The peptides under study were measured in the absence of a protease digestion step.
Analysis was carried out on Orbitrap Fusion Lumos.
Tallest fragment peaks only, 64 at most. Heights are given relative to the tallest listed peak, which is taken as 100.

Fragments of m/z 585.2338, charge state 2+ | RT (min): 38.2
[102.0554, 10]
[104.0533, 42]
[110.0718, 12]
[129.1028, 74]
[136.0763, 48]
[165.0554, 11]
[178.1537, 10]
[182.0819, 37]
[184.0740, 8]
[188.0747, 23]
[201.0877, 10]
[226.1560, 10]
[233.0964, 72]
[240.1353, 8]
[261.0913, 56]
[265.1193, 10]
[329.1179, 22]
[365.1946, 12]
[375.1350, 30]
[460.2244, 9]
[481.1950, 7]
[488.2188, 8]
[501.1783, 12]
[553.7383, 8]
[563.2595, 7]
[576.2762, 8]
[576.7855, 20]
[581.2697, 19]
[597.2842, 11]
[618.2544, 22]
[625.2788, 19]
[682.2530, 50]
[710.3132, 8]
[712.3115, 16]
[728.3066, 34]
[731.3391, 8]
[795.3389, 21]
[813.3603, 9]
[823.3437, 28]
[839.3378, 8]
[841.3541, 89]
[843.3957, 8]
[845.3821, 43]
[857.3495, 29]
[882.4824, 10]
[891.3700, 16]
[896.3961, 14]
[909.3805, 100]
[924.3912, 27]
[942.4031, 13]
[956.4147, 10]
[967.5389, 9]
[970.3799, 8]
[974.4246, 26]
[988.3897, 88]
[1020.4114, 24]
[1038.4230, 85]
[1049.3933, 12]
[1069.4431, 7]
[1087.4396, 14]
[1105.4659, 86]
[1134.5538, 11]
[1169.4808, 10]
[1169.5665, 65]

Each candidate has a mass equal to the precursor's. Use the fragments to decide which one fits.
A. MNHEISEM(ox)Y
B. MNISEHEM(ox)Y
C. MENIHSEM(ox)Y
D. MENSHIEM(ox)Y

MENIHSEM(ox)Y, candidate C. b and y ions with a match: 8 for A, 7 for B, 13 for C and 10 for D.

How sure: 99%
Marked peaks:
m/z 102.0554: imm E
m/z 104.0533: imm M
m/z 110.0718: imm H
m/z 136.0763: imm Y
m/z 182.0819: y1
m/z 233.0964: a2
m/z 261.0913: b2
m/z 265.1193: y2-CH4SO
m/z 329.1179: y2
m/z 365.1946: internal NIH
m/z 375.1350: b3
m/z 460.2244: a4
m/z 481.1950: y4-CH4SO
m/z 488.2188: b4
m/z 501.1783: internal HSEM(ox)
m/z 597.2842: a5
m/z 618.2544: y5-CH4SO
m/z 625.2788: b5
m/z 682.2530: y5
m/z 712.3115: b6
m/z 731.3391: y6-CH4SO
m/z 795.3389: y6
m/z 813.3603: a7
m/z 823.3437: b7-H2O
m/z 841.3541: b7
m/z 845.3821: y7-CH4SO
m/z 891.3700: y7-H2O
m/z 909.3805: y7
m/z 924.3912: b8-CH4SO
m/z 970.3799: b8-H2O
m/z 974.4246: y8-CH4SO
m/z 988.3897: b8
m/z 1020.4114: y8-H2O
m/z 1038.4230: y8